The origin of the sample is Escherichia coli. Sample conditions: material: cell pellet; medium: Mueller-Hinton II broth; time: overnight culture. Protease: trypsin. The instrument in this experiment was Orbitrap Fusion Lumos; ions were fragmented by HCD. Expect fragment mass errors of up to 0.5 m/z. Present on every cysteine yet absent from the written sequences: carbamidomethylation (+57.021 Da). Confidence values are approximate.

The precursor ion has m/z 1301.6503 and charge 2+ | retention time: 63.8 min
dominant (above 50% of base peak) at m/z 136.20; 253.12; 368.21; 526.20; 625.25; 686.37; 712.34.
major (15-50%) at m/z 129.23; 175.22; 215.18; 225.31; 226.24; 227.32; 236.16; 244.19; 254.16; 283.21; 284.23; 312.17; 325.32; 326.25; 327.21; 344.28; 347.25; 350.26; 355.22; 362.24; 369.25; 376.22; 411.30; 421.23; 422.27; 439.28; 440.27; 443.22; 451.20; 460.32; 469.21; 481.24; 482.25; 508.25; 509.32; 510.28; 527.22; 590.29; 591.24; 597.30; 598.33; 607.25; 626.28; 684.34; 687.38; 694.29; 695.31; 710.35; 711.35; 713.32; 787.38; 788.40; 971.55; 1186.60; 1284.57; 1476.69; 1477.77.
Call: N(+0.98)HDTGVSPVFAGGVEYAITPEIATR [confident]
Calculated mass: 2601.2711 Da
Cleavages seen: 14 of 24
Source protein: Outer membrane protein A (ompA, P0A911)
Residues: 135-159
Species: Escherichia coli
Neutral mass: 2601.286 Da
Peak identities: b2 at 253.12, b7 at 712.34, b3 at 368.21, b5 at 526.20, y6 at 686.37, b6 at 625.25, immonium Y at 136.20, y1 at 175.22, b7-H2O at 694.29, a6 at 597.30, y4 at 460.32, b5-H2O at 508.25, b4 at 469.21, y7 at 787.38, b5 13C at 527.22, b7 13C at 713.32, y13++ at 710.35, b6 13C at 626.28, y6 13C at 687.38, y14 at 1476.69, b6-H2O at 607.25, y14 13C at 1477.77, b3-H2O at 350.26, b2-NH3 at 236.16, a7 at 684.34, b4-H2O at 451.20, y4-NH3 at 443.22, y9 at 971.55, y7 13C at 788.40, y3 at 347.25